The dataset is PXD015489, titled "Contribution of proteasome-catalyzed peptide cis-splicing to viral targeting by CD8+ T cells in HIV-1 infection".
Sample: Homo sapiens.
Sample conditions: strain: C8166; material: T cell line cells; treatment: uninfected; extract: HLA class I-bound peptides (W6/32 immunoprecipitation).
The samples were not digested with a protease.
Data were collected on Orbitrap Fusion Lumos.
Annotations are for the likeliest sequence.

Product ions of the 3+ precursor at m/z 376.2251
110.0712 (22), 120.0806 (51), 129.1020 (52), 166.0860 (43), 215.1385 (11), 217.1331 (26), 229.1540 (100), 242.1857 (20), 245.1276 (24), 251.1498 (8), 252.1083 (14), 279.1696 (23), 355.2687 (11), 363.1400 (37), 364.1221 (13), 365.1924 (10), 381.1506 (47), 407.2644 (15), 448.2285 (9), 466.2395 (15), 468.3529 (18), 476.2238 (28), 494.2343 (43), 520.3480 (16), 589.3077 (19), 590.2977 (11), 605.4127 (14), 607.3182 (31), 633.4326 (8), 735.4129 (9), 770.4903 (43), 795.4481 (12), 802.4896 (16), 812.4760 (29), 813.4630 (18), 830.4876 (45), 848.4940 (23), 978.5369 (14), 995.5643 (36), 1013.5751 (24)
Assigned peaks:
166.0860	y1+ +F
279.1696	y2+ +L
407.2644	y3+ +K
520.3480	y4+ +L
633.4326	y5+ +I
770.4903	y6+ +H
1013.5751	y8+ +EN
494.2343	b4+
607.3182	b5+ +I
848.4940	b7+ +LK
995.5643	y8-H2O+
476.2238	b4-H2O+
589.3077	b5-H2O+
590.2977	b5-NH3+
830.4876	b7-H2O+
215.1385	a2+
466.2395	a4+
242.1857	internal LK
251.1498	internal HI
252.1083	internal NH
355.2687	internal ILK
363.1400	internal ENH-H2O
365.1924	internal NHI
381.1506	internal ENH
468.3529	internal ILKL
110.0712	immonium H
120.0806	immonium F
Proposed sequence: IENHILKLF
Assignment confidence: 0.75
Other contenders: IHAGDILKFL (prob. 0.20)
The evidence is split between these peptides.